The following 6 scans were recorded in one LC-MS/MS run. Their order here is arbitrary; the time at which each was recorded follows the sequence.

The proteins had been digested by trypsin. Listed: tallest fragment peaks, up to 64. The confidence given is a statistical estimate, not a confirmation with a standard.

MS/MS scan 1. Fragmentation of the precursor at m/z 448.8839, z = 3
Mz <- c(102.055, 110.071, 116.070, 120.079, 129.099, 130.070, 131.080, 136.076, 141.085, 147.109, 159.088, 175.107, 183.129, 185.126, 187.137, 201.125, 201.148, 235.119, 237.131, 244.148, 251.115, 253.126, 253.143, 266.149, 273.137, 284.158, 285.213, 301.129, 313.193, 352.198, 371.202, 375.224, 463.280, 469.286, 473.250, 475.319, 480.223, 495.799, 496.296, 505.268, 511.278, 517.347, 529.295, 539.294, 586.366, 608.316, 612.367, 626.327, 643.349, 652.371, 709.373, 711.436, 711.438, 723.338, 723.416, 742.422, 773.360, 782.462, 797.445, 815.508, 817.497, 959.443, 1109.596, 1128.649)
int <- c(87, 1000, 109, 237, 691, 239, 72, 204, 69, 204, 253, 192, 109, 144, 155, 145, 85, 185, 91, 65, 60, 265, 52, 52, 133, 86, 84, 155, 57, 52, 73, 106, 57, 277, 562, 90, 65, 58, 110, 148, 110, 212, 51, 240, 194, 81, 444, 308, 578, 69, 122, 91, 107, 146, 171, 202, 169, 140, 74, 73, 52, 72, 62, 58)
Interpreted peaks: y3 +SHK 371.202; y5 +PA 539.294; y6 +S 626.327; y7 +M(+15.99) 773.360; y8 +W 959.443; y8²⁺ 480.223; b2 +LS 201.125; y6-H2O 608.316; immonium H 110.071
Sequence: LSANWM(+15.99)SPASHK, probability 99%
RT (min): 7.8

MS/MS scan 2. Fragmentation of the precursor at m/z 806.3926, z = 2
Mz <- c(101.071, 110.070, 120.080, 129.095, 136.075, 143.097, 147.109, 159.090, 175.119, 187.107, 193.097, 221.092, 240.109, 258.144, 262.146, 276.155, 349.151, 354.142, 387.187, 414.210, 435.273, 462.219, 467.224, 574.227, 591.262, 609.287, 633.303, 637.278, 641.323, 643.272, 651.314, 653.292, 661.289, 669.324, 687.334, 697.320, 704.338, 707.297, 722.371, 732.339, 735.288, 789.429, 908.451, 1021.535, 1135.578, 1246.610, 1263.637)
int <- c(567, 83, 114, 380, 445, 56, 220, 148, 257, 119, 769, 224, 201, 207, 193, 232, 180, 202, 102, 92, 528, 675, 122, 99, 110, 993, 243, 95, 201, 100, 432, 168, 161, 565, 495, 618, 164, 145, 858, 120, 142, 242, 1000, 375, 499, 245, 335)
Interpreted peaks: y2 +EK 276.155; y4 +GE 462.219; y5 +F 609.287; y6 +L 722.371; y7 +W 908.451; y8 +L 1021.535; y9 +N 1135.578; y10 +Q 1263.637; b2 +GY 221.092; b3 +Q 349.151; b6 +QNL 704.338; y2-H2O 258.144; y3-H2O 387.187; y10-NH3 1246.610; b5-NH3 574.227; a2 193.097; internal NLW 414.210; immonium Q 101.071; immonium F 120.080; immonium Y 136.075; immonium W 159.090
Sequence: GYQQNLWLFGEEK, probability 99%
RT (min): 53.1

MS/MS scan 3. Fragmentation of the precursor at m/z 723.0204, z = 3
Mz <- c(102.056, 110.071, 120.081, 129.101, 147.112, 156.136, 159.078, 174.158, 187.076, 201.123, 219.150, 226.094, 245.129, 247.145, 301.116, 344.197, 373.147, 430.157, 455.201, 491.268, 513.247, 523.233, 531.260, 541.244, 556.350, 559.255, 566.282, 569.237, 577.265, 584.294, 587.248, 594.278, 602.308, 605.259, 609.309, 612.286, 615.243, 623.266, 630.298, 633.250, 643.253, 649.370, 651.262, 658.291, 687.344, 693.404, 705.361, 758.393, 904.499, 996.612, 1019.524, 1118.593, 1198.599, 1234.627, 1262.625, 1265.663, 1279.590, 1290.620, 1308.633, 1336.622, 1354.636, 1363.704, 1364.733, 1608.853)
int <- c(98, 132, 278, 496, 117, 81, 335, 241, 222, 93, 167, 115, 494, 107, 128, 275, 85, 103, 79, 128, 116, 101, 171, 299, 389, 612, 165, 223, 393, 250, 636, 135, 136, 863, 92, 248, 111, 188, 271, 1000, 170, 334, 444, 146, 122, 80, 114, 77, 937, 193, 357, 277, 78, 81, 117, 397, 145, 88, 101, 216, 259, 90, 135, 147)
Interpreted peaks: y1 +K 147.112; y5 556.350; y6 +H 693.404; y8 +PN 904.499; y9 +D 1019.524; y10 +V 1118.593; y11 +F 1265.663; y12 +V 1364.733; y14 +PF 1608.853; b3 +DAN 301.116; b4 +E 430.157; y1-H2O 129.101; y2-NH3 201.123; a2 159.078; internal PFV 344.197; internal PFVF 491.268; internal PFVFVD 705.361; immonium E 102.056; immonium H 110.071; immonium F 120.081
Sequence: DANEEPFVFVDPNHPQLAK, probability 99%
RT (min): 46.0

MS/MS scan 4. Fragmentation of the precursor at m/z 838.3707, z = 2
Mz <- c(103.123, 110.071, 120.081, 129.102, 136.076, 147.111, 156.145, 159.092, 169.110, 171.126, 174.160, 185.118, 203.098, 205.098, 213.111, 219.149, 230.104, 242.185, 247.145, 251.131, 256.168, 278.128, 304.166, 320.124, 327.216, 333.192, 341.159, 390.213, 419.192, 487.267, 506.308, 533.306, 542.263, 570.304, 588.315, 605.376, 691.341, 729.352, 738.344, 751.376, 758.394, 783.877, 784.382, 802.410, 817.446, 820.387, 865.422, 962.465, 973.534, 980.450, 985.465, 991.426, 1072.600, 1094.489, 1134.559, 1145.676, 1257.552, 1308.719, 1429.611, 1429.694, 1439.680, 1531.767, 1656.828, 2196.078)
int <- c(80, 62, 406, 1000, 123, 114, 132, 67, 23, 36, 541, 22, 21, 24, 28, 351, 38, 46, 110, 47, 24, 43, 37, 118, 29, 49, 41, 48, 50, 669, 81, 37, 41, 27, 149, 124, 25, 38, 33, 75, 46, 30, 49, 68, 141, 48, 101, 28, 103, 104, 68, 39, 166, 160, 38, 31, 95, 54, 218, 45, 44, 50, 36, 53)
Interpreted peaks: y1 +K 147.111; y2 +W 333.192; y3 +G 390.213; y4 +P 487.267; y5 +T 588.315; y6 +Y 751.376; y7 +N 865.422; y8 +D 980.450; y9 +N 1094.489; y10 +Y 1257.552; y12 +GD 1429.611; b2 +VF 247.145; b3 +G 304.166; b4 +D 419.192; y1-H2O 129.102; y5-H2O 570.304; a2 219.149; internal FG 205.098; internal FGD 320.124; internal PGW 341.159; immonium F 120.081; immonium Y 136.076; immonium W 159.092
Sequence: VFGDYNDNYTPGWK, probability 99%
RT (min): 37.0

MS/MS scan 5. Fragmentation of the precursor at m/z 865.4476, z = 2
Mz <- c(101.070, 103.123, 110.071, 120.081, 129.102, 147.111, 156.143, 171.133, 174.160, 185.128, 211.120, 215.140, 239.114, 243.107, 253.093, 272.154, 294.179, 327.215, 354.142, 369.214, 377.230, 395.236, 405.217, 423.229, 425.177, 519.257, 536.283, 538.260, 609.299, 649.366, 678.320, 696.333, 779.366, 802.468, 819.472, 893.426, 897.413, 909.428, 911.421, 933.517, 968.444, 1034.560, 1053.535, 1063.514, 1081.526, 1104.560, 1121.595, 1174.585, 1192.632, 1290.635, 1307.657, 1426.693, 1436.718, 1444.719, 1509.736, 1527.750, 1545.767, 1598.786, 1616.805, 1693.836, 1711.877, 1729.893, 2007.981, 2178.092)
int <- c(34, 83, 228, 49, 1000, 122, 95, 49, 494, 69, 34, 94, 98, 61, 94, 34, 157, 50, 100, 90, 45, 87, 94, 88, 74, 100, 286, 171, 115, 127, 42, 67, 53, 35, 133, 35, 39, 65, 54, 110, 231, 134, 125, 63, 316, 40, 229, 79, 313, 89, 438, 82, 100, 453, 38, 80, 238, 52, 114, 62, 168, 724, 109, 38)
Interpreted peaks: y1 +K 147.111; y2 +F 294.179; y4 +NQ 536.283; y5 +I 649.366; y7 +GL 819.472; y8 +N 933.517; y9 +T 1034.560; y10 +S 1121.595; y11 +A 1192.632; y12 +D 1307.657; y13 +H 1444.719; y14 +T 1545.767; y15 +A 1616.805; b2 +IA 185.128; b5 +THD 538.260; b6 +A 609.299; b7 +S 696.333; b9 +TN 911.421; b10 +G 968.444; b11 +L 1081.526; b14 +INQ 1436.718; y1-H2O 129.102; y4-NH3 519.257; y10-NH3 1104.560; y14-H2O 1527.750; y15-H2O 1598.786; b7-H2O 678.320; b8-H2O 779.366; b11-H2O 1063.514; b13-H2O 1290.635; a11 1053.535; precursor 1729.893; internal TH-CO 211.120; internal TH 239.114; internal NQ 243.107; internal HD 253.093; internal THD 354.142; internal ATHD 425.177; immonium Q 101.070; immonium H 110.071; immonium F 120.081
Sequence: IATHDASTNGLINQFK, probability 99%
RT (min): 25.5

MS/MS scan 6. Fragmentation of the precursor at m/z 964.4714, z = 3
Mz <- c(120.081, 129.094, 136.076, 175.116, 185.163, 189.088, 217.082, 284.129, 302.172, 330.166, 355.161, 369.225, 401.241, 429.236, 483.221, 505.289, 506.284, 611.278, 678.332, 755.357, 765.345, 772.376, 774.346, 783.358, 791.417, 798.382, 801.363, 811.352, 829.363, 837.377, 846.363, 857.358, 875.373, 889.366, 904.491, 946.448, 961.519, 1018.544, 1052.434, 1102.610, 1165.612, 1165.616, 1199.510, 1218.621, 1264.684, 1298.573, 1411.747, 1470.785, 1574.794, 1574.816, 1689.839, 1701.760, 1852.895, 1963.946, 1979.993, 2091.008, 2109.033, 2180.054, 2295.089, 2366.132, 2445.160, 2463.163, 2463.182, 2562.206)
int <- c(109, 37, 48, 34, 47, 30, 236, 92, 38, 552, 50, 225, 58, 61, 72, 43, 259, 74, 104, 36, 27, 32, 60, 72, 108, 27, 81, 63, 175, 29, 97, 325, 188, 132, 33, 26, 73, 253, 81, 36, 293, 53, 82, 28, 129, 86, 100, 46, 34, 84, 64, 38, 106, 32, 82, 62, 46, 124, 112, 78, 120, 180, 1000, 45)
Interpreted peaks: y1 +R 175.116; y3 +PP 369.225; y4 +H 506.284; y6 +GD 678.332; y7 +L 791.417; y8 +I 904.491; y9 +G 961.519; y10 +G 1018.544; y11 +F 1165.612; y12 +V 1264.684; y13 +F 1411.747; y14 +Y 1574.816; y15 +D 1689.839; y16 +Y 1852.895; y18 +QQ 2109.033; y19 +A 2180.054; y20 +D 2295.089; y21 +A 2366.132; y22 +P 2463.182; b2 +TD 217.082; b3 +L 330.166; b4 +V 429.236; y17-NH3 1963.946; y18-H2O 2091.008; y22-H2O 2445.160; a2 189.088; a3 302.172; a4 401.241; internal PADA 355.161; internal PADAQ 483.221; internal PADAQQ 611.278; immonium F 120.081; immonium Y 136.076
Sequence: TDLVPADAQQYDYFVFGGILGDHPPR, probability 99%
RT (min): 73.7